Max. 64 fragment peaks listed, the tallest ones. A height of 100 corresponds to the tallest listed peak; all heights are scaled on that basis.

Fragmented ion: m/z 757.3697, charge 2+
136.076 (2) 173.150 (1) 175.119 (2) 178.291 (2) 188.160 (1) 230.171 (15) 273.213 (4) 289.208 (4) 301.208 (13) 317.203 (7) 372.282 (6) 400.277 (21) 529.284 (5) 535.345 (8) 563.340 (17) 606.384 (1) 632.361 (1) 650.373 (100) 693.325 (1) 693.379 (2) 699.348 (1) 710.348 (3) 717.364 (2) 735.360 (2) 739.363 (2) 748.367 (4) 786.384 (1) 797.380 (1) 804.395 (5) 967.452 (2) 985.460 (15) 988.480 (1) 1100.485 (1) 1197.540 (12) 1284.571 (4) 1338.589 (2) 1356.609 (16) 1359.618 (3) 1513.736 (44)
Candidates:
1) (+229.16)-SPDSTSPSYSTR, probability 0.99
Mods: a TMT 6/10/11-plex tag on the N-terminus
Precursor error: -0.7 ppm
Matched intensity: 39%
Protein's organism: Mus musculus
Neutral mass: 1512.725 Da
Order not fixed by the main ion series: S4-T5, P7-S8, Y9-T11
Interpreted peaks:
mz,ion
1513.74,precursor
230.17,whole tag
985.46,y9
1197.54,y11
317.20,b1
804.40,b6
529.28,b3
748.37,precursor-H2O^2+
289.21,a1
710.35,y6
175.12,y1
967.45,y9-H2O
717.36,b5
136.08,imm. Y
699.35,b5-H2O
1100.49,y10
693.33,y6-NH3
786.38,b6-H2O
988.48,b8
797.38,y7

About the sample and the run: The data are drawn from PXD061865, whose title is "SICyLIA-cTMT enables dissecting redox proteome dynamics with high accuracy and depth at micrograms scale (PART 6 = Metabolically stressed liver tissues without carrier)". Taxon: Mus musculus. This study develops SICyLIA-TMT, which labels reduced and reversibly oxidized cysteines with light and heavy iodoacetamide and multiplexes samples with TMT, to quantify cysteine oxidation and protein levels together. This part measures liver tissue from leptin-deficient obese ob/ob mice and lean wild-type mice without a carrier channel, with all samples mixed in one TMT set. Experimental condition: strain: C57BL/6J background; material: liver; tmt channels: wild type and ob/ob mouse livers. Digested with trypsin. Instrument for these spectra: Orbitrap Fusion Lumos. Fragment m/z values are singly charged equivalents where a charge could be assigned, and as recorded otherwise.